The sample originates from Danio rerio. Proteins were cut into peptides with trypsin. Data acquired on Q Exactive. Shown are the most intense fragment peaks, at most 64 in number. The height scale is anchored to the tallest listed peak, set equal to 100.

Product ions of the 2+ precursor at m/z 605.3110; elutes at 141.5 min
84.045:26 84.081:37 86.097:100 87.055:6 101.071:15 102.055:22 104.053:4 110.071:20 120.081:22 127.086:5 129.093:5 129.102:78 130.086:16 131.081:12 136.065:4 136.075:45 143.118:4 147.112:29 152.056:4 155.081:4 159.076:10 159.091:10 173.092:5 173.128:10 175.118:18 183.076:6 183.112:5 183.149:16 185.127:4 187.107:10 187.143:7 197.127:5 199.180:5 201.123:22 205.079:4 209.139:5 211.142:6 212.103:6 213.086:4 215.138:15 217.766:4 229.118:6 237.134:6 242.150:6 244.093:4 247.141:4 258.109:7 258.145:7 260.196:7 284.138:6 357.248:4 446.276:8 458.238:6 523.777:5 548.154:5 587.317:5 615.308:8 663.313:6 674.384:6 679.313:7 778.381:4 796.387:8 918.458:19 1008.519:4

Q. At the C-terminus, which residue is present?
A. Lysine, symbol K.

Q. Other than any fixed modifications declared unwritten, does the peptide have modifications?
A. No modification to report.

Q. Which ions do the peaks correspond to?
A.
147.112: y1 +K
260.196: y2 +I
446.276: y3 +W
674.384: y5 +LD
918.458: y7 +ED
523.777: y8^2 +K
129.102: y1-H2O
130.086: y1-NH3
84.045: immonium E-H2O
84.081: immonium K-NH3
86.097: immonium L/I
102.055: immonium E
136.075: immonium Y
159.091: immonium W

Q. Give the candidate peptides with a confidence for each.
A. YKEDLDWIK (high, 99%)